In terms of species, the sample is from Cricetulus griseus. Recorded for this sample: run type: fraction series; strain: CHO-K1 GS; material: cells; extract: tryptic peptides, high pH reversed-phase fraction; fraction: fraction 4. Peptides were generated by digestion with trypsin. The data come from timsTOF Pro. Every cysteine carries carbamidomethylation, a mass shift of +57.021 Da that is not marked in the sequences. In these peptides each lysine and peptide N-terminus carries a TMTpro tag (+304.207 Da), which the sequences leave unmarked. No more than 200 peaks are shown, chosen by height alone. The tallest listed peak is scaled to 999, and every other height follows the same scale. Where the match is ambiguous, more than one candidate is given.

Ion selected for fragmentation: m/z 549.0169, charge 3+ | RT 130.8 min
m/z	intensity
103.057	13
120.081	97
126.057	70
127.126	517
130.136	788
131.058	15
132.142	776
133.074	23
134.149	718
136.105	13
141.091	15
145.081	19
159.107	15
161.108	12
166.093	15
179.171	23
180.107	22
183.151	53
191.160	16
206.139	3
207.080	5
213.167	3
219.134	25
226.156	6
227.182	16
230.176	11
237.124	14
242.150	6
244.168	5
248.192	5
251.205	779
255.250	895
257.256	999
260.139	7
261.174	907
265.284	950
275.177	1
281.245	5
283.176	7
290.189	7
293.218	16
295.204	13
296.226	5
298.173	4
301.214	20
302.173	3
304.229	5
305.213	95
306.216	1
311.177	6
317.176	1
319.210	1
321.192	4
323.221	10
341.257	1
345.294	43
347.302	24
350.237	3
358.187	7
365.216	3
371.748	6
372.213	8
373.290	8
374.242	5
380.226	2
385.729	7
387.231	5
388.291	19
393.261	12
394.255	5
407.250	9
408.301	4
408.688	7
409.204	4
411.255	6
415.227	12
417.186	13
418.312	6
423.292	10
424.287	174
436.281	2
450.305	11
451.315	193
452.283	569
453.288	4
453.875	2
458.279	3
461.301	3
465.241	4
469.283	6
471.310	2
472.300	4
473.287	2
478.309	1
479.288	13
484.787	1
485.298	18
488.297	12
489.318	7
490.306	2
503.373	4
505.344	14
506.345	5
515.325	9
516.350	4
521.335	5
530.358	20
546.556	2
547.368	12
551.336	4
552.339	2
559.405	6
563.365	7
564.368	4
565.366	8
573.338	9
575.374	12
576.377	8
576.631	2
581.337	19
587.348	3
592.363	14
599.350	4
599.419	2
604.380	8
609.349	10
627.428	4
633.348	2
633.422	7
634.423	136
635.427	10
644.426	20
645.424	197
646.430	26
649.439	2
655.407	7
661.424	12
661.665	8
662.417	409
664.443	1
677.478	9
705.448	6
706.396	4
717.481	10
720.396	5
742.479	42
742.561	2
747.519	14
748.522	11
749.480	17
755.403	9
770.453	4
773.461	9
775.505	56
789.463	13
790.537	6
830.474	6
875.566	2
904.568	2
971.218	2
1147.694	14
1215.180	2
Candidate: FPLLQPPPK
Confidence: 99%
Modified residues: only the fixed ones; Chemical formula: C68[13C]14H131N13[15N]4O17; Calculated monoisotopic mass: 1644.0260 Da; Precursor mass error: +1.7 ppm; Share of listed intensity explained: 46%; Backbone bonds with an ion: 6 of 8; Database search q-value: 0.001; Residues whose order the peaks leave open: P2-L3
Identified fragments: 451.315 [y1+], 645.424 [y3+], 323.221 [y3++], 742.479 [y4+], 371.748 [y4++], 452.283 [b1+], 662.417 [b3+], 775.505 [b4+], 424.287 [a1+], 521.335 [a2+], 634.423 [a3+], 120.081 [imm F], 305.213 [intact tag], 127.126 [reporter], 130.136 [reporter], 132.142 [reporter], 134.149 [reporter], 306.216 [intact tag isotope], 453.288 [b1+ isotope], 635.427 [a3+ isotope], 646.430 [y3+ isotope]